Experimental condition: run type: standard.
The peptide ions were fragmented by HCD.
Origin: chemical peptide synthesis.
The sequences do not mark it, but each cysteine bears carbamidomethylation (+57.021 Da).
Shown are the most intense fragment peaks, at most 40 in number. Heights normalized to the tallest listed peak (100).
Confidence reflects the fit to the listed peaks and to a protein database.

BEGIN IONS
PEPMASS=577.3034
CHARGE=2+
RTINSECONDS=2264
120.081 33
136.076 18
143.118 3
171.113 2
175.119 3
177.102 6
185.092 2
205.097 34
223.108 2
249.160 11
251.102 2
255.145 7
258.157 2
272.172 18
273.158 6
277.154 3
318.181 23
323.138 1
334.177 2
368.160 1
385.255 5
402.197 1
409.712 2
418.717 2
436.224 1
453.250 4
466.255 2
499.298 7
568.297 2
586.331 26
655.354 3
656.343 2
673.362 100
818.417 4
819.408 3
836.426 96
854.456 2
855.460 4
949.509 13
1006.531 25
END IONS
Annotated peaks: y1 175.119, y2 272.172, y3 385.255, y4 499.298, y5 586.331, y6 673.362, y7 836.426, y7 2+ 418.717, y8 949.509, y9 1006.531, b2 205.097, b3 318.181, y2-NH3 255.145, y6-H2O 655.354, y7-H2O 818.417, y7-H2O 2+ 409.712, y8-H2O 2+ 466.255, a2 177.102, prec-H2O 2+ 568.297, int. GL-CO 143.118, int. GL 171.113, int. YS-CO 223.108, int. LY-CO 249.160, int. YS 251.102, int. LY 277.154, int. GLY 334.177, int. SSNL 402.197, imm F 120.081, imm Y 136.076
Peptide: FGLYSSNLPR
Confidence: high, 99%
Runners-up: none
PTMs: none | Molecular formula: C53H80N14O15 | Precursor error: -0.4 ppm | Share of listed intensity explained: 94% | Observed mass: 1152.592 Da | Order taken from the database: none